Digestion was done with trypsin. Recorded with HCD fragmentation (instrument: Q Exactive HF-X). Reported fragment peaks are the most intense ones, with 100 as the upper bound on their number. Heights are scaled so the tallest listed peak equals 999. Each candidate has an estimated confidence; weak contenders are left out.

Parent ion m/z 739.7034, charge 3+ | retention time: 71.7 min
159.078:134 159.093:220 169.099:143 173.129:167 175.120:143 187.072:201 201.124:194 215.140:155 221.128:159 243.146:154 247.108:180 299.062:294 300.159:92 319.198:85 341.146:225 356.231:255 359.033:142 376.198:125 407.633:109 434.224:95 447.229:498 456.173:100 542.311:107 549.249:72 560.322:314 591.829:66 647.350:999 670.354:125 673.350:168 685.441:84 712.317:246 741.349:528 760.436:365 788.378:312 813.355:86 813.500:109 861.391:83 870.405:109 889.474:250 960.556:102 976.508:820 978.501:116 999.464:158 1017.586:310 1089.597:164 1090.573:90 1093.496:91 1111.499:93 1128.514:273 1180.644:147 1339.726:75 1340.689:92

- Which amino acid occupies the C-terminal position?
  Residue: arginine (R).

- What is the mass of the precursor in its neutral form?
  It is 2216.088 Da, since (m/z − 1.00728) × 3 gives that value.

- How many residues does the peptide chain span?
  Length: 19 residues.

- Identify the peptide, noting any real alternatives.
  {"NKIWMDPNEISEISLANSR": "secure"}

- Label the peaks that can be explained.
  {"159.093": "imm. W", "173.129": "int IS-CO", "175.120": "y1", "201.124": "int IS", "243.146": "b2", "341.146": "int PNE", "356.231": "b3", "376.198": "y3", "447.229": "y4", "456.173": "int DPNE", "542.311": "b4", "560.322": "y5", "647.350": "y6", "673.350": "b5", "760.436": "y7", "788.378": "b6", "889.474": "y8", "976.508": "y9", "999.464": "b8", "1089.597": "y10", "1111.499": "b9-NH3", "1128.514": "b9"}
Probably mixed in: LGEYGFQNALIVR [z=2] - b3 300.159, y6 685.441, y7 813.500, y9 1017.586